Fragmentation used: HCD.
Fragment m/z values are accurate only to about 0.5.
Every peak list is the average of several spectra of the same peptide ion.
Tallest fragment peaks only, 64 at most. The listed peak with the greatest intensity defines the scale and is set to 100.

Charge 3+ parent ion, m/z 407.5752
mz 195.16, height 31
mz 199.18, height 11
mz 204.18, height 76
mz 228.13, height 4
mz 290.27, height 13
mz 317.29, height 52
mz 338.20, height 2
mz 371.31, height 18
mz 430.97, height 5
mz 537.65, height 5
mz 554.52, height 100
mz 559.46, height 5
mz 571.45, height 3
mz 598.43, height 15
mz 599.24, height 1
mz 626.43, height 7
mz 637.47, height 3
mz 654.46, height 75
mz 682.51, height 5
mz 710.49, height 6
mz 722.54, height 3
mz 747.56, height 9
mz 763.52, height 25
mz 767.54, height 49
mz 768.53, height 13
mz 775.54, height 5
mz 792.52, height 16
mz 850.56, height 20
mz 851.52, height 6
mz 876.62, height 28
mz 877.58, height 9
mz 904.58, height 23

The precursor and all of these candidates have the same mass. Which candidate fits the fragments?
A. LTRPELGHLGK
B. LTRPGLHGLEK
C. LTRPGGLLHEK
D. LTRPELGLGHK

Best fit: A
Matched ions (b and y): 10 for A, 6 for B, 4 for C and 7 for D.

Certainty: 0.99
Identified fragments: [(204.18, "y(2)"), (290.27, "b(5)-H2O^2"), (317.29, "y(3)"), (371.31, "b(3)"), (554.52, "y(10)^2"), (710.49, "b(6)"), (767.54, "b(7)"), (768.53, "b(7)+i"), (850.56, "y(8)"), (851.52, "y(8)+i"), (876.62, "a(8)"), (904.58, "b(8)")]